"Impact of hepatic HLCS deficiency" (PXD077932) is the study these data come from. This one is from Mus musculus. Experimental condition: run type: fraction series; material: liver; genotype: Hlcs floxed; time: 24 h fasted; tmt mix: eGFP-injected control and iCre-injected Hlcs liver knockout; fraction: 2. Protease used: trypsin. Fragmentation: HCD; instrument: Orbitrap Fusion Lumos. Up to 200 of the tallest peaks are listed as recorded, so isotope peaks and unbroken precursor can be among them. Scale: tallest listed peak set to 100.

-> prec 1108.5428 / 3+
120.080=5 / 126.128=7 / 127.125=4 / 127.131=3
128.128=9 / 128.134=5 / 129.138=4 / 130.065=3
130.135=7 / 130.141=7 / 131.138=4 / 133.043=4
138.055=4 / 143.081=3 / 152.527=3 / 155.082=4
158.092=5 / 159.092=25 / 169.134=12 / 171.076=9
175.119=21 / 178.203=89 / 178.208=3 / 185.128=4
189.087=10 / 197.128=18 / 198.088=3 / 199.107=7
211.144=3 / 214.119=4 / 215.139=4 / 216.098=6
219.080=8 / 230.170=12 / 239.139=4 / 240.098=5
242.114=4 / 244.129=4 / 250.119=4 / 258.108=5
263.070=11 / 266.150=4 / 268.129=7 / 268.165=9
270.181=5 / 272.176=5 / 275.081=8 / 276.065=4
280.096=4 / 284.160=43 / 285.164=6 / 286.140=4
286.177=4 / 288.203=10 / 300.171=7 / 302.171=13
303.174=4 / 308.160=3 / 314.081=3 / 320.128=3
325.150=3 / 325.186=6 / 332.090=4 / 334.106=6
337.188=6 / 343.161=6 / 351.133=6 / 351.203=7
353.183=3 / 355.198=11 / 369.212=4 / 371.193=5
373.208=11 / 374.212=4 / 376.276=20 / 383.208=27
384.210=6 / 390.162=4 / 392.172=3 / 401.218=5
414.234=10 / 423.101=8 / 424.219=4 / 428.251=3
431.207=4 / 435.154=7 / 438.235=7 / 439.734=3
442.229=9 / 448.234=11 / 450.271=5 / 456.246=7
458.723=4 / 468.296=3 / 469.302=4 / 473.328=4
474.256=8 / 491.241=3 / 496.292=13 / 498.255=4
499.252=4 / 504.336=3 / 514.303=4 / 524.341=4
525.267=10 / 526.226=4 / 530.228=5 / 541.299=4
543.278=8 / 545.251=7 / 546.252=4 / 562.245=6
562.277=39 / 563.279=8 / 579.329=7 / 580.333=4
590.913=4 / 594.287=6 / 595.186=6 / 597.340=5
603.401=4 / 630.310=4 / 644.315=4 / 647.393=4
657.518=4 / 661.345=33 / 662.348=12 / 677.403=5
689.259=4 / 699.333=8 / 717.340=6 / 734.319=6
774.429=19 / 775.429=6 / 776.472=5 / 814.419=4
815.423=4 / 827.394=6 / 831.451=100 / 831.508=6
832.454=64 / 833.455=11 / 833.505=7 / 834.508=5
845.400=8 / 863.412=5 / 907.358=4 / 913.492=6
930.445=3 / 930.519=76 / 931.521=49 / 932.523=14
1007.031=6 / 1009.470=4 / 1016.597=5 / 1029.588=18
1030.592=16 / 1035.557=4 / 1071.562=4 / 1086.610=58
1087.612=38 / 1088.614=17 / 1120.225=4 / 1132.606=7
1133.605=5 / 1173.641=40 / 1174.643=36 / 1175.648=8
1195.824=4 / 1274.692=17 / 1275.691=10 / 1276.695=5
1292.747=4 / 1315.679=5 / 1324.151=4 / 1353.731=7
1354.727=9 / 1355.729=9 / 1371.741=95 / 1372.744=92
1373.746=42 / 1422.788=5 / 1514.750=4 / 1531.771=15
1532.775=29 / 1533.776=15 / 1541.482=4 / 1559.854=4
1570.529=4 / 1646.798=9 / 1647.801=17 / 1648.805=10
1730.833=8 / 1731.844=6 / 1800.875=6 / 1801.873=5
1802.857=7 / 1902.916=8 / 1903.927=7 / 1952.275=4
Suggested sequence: STLATSSSQPVWLTAM[Oxidation]DC[Carbamidomethyl]PTSGVVGLVNC[Carbamidomethyl]LR
Confidence: 90%
Next best: none
Modifications: oxidation on M16, carbamidomethylation on C18 and carbamidomethylation on C29 | Theoretical neutral mass: 3322.5996 Da | Precursor error: +2.1 ppm | Protein match: Fatty acid synthase (Fasn, P19096) | Protein positions: 1424-1454 | Organism: Mus musculus | Precursor neutral mass: 3322.607 Da | Residues whose order the peaks leave open: S1-T2, S6-Q9, P10-M16
Assignments: y1 175.119, y2 288.203, y3 448.234, y4 562.277, y5 661.345, y6 774.429, y7 831.451, y8 930.519, y9 1029.588, y10 1086.610, y11 1173.641, y12 1274.692, y13 1371.741, y14 1531.771, y15 1646.798, b2 189.087, b3 302.171, b4 373.208, b5 474.256, b9 863.412, y1-NH3 158.092, y3-NH3 431.207, y4-NH3 545.251, y5-NH3 644.315, y7-NH3 814.419, y8-NH3 913.492, y13-H2O 1353.731, y13-NH3 1354.727, y14-NH3 1514.750, y17-CH4SO 1800.875, b2-H2O 171.076, b3-H2O 284.160, b4-H2O 355.198, b5-H2O 456.246, b6-H2O 543.278, b7-H2O 630.310, b8-H2O 717.340, b9-H2O 845.400, int PV-CO 169.134, int LA 185.128, int PV 197.128, int SQ-H2O 198.088, int PT 199.107, int VN 214.119, int TL 215.139, int SQ 216.098, int AM[Oxidation] 219.080, int SGV 244.129, int M[Oxidation]D 263.070, int PTS-H2O 268.129, int TLA-H2O 268.165, int VGL 270.181, int WL-CO 272.176, int NC[Carbamidomethyl] 275.081, int DC[Carbamidomethyl] 276.065, int PTS 286.140, int TLA 286.177, int WL 300.171, int TAM[Oxidation] 320.128, int QPV 325.186, int AM[Oxidation]D 334.106, int PTSG 343.161, int PVW 383.208, int SSSQ 390.162, int WLT 401.218, int M[Oxidation]DC[Carbamidomethyl] 423.101, int TAM[Oxidation]D 435.154, int PTSGV 442.229, int PVWL 496.292, int PTSGVV 541.299, int PVWLT 597.340, immonium C(cam) 133.043, immonium W 159.092, reporter ion 126.128, reporter ion 127.125, reporter ion 127.131, reporter ion 128.128, reporter ion 128.134, reporter ion 129.138, reporter ion 130.135, reporter ion 130.141, reporter ion 131.138, b3-H2O isotope 285.164, b3 isotope 303.174, b4 isotope 374.212, int PVW isotope 384.210, y4-NH3 isotope 546.252, y4 isotope 563.279, y5 isotope 662.348, y6 isotope 775.429, y7 isotope 832.454, y7 2nd isotope 833.455, y8 isotope 931.521, y8 2nd isotope 932.523, y9 isotope 1030.592, y10 isotope 1087.612, y10 2nd isotope 1088.614, y11 isotope 1174.643, y11 2nd isotope 1175.648, y12 isotope 1275.691, y12 2nd isotope 1276.695, y13-NH3 isotope 1355.729, y13 isotope 1372.744, y13 2nd isotope 1373.746, y15 isotope 1647.801, y15 2nd isotope 1648.805, y17-CH4SO isotope 1801.873